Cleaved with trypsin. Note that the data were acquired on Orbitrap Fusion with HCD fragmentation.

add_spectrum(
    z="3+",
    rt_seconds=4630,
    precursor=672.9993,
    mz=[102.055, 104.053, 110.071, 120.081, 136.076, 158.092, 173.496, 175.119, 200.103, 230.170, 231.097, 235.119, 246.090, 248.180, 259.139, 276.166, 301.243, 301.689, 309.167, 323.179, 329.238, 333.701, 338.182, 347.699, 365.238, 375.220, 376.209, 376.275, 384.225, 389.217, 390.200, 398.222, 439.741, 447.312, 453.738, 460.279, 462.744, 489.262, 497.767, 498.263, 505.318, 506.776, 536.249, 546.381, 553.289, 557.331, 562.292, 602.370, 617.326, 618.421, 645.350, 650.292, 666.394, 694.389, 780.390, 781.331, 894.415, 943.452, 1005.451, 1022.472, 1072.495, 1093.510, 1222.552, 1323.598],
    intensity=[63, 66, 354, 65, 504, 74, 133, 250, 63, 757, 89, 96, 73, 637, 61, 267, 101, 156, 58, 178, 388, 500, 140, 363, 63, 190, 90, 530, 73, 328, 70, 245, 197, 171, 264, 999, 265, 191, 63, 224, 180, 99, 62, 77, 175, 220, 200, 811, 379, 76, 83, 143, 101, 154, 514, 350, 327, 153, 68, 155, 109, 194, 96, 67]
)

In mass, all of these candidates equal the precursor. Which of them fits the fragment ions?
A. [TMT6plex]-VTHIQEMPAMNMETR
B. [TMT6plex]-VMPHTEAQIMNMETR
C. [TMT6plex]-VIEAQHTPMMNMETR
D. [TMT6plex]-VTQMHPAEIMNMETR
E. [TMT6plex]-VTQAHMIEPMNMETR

The answer is B. Matched ions (b and y): 6 for A, 19 for B, 6 for C, 9 for D and 6 for E.

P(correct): 99%
Peak identities: imm E (102.055); imm M (104.053); imm H (110.071); y1-NH3+ (158.092); y1+ (175.119); AQ internal (200.103); tag ion (230.170); TE internal (231.097); PH internal (235.119); MN internal (246.090); y2-NH3+ (259.139); y2+ (276.166); a1+ (301.243); b1+ (329.238); b4++ (347.699); b5-H2O++ (389.217); b5++ (398.222); b6-H2O++ (453.738); b2+ (460.279); b6++ (462.744); b7-H2O++ (489.262); b7++ (498.263); y4+ (536.249); b8-H2O++ (553.289); b3+ (557.331); b8++ (562.292); y5+ (650.292); a4+ (666.394); b4+ (694.389); y6+ (781.331); y7+ (894.415); y8-NH3+ (1005.451); y8+ (1022.472); y9+ (1093.510); y10+ (1222.552); y11+ (1323.598)